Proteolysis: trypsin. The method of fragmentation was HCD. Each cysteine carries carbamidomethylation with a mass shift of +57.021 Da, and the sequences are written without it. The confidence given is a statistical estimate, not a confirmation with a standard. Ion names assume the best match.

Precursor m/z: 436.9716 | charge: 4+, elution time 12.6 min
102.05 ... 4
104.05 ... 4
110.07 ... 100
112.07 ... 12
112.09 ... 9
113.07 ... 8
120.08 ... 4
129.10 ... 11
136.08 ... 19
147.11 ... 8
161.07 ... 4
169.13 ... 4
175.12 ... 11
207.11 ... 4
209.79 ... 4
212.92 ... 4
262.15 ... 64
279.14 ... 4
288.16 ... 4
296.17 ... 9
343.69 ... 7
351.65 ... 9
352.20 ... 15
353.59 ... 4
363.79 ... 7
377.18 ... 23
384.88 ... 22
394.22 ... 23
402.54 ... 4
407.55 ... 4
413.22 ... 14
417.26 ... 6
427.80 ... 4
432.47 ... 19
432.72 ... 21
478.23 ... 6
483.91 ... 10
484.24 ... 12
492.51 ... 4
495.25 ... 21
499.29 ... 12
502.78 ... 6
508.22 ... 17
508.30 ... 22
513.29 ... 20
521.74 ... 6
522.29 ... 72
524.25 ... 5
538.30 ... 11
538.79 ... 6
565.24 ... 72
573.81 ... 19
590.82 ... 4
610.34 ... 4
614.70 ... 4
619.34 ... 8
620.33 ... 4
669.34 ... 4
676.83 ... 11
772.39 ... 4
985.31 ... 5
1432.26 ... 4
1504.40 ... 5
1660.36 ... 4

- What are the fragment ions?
  immonium M 104.05, immonium H 110.07, a1 112.07, immonium R-NH3 112.09, y1 175.12, y2 262.15, b2-NH3 279.14, b2 296.17, b6-NH3 2+ 343.69, y6 2+ 351.65, b6 2+ 352.20, y3 377.18, b11 3+ 394.22, b12 3+ 413.22, precursor-H2O 4+ 432.47, precursor-NH3 4+ 432.72, y14 3+ 483.91, y14 3+ 13C 484.24, b14 3+ 495.25, y4 508.22, b10-H2O 2+ 513.29, y10 2+ 521.74, b10 2+ 522.29, b15 3+ 524.25, y5 565.24, b11 2+ 590.82, y13 2+ 676.83

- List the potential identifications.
  [Acetyl]-PRPPGRPVSGHGMDSR 99%

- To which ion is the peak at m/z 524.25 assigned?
  For m/z 524.25, the assignment is b15 3+: the first 15 residues (PRPPGRPVSGHGMDS), charge 3+.